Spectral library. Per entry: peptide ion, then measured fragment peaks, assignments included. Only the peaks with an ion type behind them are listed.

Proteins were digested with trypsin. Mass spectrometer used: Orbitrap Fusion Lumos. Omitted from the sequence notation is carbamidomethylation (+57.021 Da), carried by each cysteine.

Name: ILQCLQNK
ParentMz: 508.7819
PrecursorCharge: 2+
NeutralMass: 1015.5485
ms2:
  - [199.18, 100, "a2+"]
  - [790.39, 94, "y6+"]
  - [662.33, 72, "y5+"]
  - [773.36, 71, "y6-NH3+"]
  - [903.47, 65, "y7+"]
  - [227.18, 26, "b2+"]
  - [261.16, 24, "y2+"]
  - [402.18, 24, "int. LQC"]
  - [502.30, 24, "y4+"]
  - [372.19, 19, "y3-NH3+"]
  - [389.21, 17, "y3+"]
  - [101.07, 17, "Imm-Q"]
  - [129.10, 16, "y1-H2O+"]
  - [242.15, 15, "int. LQ"]
  - [371.20, 11, "y3-H2O+"]
  - [147.11, 8, "y1+"]
  - [289.10, 6, "int. QC"]
  - [395.70, 6, "y6++"]
  - [645.29, 6, "y5-NH3+"]
  - [355.23, 6, "b3+"]
  - [274.12, 5, "int. CL"]
  - [244.13, 5, "y2-NH3+"]
  - [130.09, 5, "y1-NH3+"]
  - [515.26, 5, "b4+"]
  - [246.13, 4, "int. CL-CO"]
  - [530.24, 4, "int. QCLQ"]
  - [443.72, 3, "y7-NH3++"]
  - [886.44, 3, "y7-NH3+"]
  - [243.15, 3, "y2-H2O+"]
  - [243.11, 2, "int. QN"]
  - [485.27, 2, "y4-NH3+"]
Posterior probability: 99%

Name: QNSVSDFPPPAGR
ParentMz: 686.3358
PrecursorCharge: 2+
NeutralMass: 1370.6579
ms2:
  - [594.33, 100, "y6+"]
  - [943.46, 65, "y9+"]
  - [741.40, 61, "y7+"]
  - [497.28, 24, "y5+"]
  - [1129.56, 24, "y11+"]
  - [1042.53, 17, "y10+"]
  - [856.43, 16, "y8+"]
  - [312.13, 13, "b3-H2O+"]
  - [412.18, 12, "b4-NH3+"]
  - [243.11, 11, "b2+"]
  - [226.08, 10, "b2-NH3+"]
  - [613.25, 10, "b6-H2O+"]
  - [313.11, 9, "b3-NH3+"]
  - [400.23, 8, "y4+"]
  - [577.31, 7, "y6-NH3+"]
  - [225.10, 7, "b2-H2O+"]
  - [330.14, 7, "b3+"]
  - [120.08, 7, "Imm-F"]
  - [175.12, 6, "y1+"]
  - [411.20, 5, "b4-H2O+"]
  - [760.32, 4, "b7-H2O+"]
  - [383.20, 4, "y4-NH3+"]
  - [297.67, 4, "y6++"]
  - [101.07, 4, "a1+"]
  - [499.22, 3, "b5-NH3+"]
  - [232.14, 3, "y2+"]
  - [925.45, 3, "y9-H2O+"]
  - [1243.61, 2, "y12+"]
  - [159.11, 2, "int. SV-CO"]
  - [187.11, 2, "int. SV"]
  - [202.08, 2, "int. NS"]
Posterior probability: 99%

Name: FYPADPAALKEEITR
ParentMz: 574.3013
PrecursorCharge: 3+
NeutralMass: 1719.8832
ms2:
  - [1127.64, 100, "y10+"]
  - [1410.76, 74, "y13+"]
  - [283.14, 32, "a2+"]
  - [136.08, 31, "Imm-Y"]
  - [120.08, 25, "Imm-F"]
  - [284.12, 25, "int. PAD"]
  - [1242.67, 20, "y11+"]
  - [647.34, 19, "y5+"]
  - [1313.70, 19, "y12+"]
  - [775.43, 18, "y6+"]
  - [959.55, 17, "y8+"]
  - [888.51, 13, "y7+"]
  - [141.10, 8, "int. PA-CO"]
  - [169.10, 7, "int. PA"]
  - [355.16, 7, "int. ADPA"]
  - [518.29, 6, "y4+"]
  - [240.13, 5, "int. PAA"]
  - [523.25, 5, "int. PADPAA"]
  - [175.12, 4, "y1+"]
  - [311.14, 3, "b2+"]
  - [353.22, 3, "int. PAAL"]
  - [158.09, 3, "y1-NH3+"]
  - [389.25, 3, "y3+"]
Posterior probability: 99%